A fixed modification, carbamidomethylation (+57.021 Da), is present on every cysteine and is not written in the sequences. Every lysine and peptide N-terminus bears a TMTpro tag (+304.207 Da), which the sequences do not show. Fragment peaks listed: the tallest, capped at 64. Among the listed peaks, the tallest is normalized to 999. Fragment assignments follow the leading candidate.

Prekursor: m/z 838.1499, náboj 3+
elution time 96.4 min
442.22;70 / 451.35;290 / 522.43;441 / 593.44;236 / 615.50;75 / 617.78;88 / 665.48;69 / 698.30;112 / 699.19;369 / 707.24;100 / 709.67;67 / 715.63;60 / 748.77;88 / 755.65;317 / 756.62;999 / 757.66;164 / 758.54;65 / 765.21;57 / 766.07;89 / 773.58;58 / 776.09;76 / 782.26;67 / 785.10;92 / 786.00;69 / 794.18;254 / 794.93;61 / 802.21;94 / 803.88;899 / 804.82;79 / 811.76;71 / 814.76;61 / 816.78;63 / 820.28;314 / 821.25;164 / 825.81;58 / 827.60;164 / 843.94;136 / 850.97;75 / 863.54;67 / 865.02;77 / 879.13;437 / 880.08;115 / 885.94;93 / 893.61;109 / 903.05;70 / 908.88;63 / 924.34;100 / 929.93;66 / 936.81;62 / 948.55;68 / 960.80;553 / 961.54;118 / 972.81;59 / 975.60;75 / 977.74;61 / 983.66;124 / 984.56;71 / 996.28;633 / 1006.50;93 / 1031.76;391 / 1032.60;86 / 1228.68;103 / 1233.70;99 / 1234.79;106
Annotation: 451.35 [y1 +K], 522.43 [y2 +A], 593.44 [y3 +A], 827.60 [y5 +AY], 983.66 [y7 +GV], 1228.68 [b9], 665.48 [b10(2+) +T], 794.18 [b13(2+) +TVG], 843.94 [b14(2+) +V], 879.13 [b15(2+) +A], 960.80 [b16(2+) +Y], 996.28 [b17(2+) +A], 1031.76 [b18(2+) +A], 707.24 [b11-H2O(2+)], 785.10 [b13-H2O(2+)], 756.62 [y4 or b12-H2O(2+)], 984.56 [y7 isotope]
Call: GFSYLVTGVTTVGVAYAAK
Reliability: strong
Calculated mass: 2511.4234 Da; Intensity explained: 48%; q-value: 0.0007; Stretches of unproven order: G1-V9, T11-V12

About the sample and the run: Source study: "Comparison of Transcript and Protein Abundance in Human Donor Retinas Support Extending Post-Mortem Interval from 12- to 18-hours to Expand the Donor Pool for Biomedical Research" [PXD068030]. In terms of species, the sample is from Homo sapiens. Recorded for this sample: material: retina (macular punch inferior to fovea); mixed in multiplex: post-mortem interval 12 h and 18 h, 7 donors; fraction: high pH fraction 90% acetonitrile. Protein cleavage by trypsin. Note that the data were acquired on Orbitrap Eclipse with CID fragmentation. The fragment scans are low resolution (about ±0.5 m/z).